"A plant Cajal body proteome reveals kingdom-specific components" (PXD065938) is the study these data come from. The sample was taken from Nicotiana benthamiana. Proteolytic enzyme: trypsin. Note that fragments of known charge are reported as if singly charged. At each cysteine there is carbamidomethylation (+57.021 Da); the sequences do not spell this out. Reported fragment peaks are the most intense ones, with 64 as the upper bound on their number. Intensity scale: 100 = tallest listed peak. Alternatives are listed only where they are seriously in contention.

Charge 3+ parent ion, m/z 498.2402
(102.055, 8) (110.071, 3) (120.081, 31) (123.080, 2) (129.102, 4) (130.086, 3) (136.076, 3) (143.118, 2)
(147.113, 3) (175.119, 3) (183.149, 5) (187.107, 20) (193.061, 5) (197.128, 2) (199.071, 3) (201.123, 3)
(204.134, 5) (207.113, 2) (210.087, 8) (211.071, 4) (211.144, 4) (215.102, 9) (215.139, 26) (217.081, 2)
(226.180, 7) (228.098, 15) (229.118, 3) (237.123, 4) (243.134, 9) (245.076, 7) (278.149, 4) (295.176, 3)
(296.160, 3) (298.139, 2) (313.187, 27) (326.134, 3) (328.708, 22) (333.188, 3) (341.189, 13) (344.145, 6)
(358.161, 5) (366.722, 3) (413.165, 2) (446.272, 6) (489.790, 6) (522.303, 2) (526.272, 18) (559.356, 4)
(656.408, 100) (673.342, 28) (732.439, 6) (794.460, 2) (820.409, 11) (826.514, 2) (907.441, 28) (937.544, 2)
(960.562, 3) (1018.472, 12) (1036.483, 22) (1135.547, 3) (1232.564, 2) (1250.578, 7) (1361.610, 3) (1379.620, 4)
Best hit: LEDVESFFGQHGK (near certain)
Modifications: none
Formula: C67H97N17O22
Monoisotopic mass: 1491.6994 Da
Error: -0.4 ppm
Matched intensity: 53%
Bonds covered: 11 of 12
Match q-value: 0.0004
Observed mass: 1491.699 Da
Explained peaks: [(120.081, "immonium F"), (907.441, "y8"), (673.342, "y6"), (215.139, "a2"), (1036.483, "y9"), (187.107, "y2-NH3"), (526.272, "y5"), (341.189, "y3"), (1018.472, "y9-H2O"), (820.409, "y7"), (215.102, "internal DV"), (243.134, "b2"), (102.055, "immonium E"), (1250.578, "y11"), (245.076, "internal ED"), (344.145, "internal EDV"), (204.134, "y2"), (358.161, "b3"), (129.102, "y1-H2O"), (1379.620, "y12"), (326.134, "internal EDV-H2O"), (110.071, "immonium H"), (1361.610, "y12-H2O"), (147.113, "y1"), (1135.547, "y10"), (229.118, "internal VE"), (130.086, "y1-NH3"), (199.071, "internal ES-H2O"), (201.123, "internal VE-CO"), (217.081, "internal ES"), (1232.564, "y11-H2O")]